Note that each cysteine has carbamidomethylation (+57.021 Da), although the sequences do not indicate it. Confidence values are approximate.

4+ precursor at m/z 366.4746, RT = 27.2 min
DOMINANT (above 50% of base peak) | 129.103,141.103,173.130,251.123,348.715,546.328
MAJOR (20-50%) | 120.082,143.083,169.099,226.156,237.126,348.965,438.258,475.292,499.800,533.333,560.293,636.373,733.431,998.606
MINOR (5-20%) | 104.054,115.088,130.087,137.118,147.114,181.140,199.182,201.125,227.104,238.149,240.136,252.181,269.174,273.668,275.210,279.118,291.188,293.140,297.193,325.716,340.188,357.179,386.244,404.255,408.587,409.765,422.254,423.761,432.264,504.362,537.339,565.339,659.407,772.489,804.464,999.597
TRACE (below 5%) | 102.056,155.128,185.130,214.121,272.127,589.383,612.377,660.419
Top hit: APAPKPELIAAEKK, confident, 99%
Calculated mass: 1461.8555 Da
Bond coverage: 10 of 13
Source protein: CD2-associated protein (CD2AP, Q9Y5K6)
Location: 347-360
Organism: Homo sapiens
Precursor neutral mass: 1461.869 Da
Order taken from the database: P4-K5, P6-L8
Peak assignments: y1 (147.114), y2 (275.210), y3 (404.255), y4 (475.292), y4 2+ (238.149), y5 (546.328), y5 2+ (273.668), y9 2+ (499.800), y11 2+ (612.377), y11 3+ (408.587), y12 3+ (432.264), y13 4+ (348.715), b2 (169.099), b3 (240.136), b8 (804.464), y1-H2O (129.103), y1-NH3 (130.087), y3-H2O (386.244), a2 (141.103), AAE internal (272.127), APK internal (297.193), PEL internal (340.188), PKPEL internal (565.339), imm E (102.056), y13 4+ isotope (348.965)

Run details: The sample was prepared from Homo sapiens. Recorded for this sample: extract: whole proteome; method: triplex SILAC (light/medium/heavy), basic reversed-phase fractionation, Q Exactive; silac mix: light DMSO, medium lenalidomide 1 uM, heavy lenalidomide 10 uM; fraction: 19. enzyme=trypsin. Note that fragmentation was by HCD.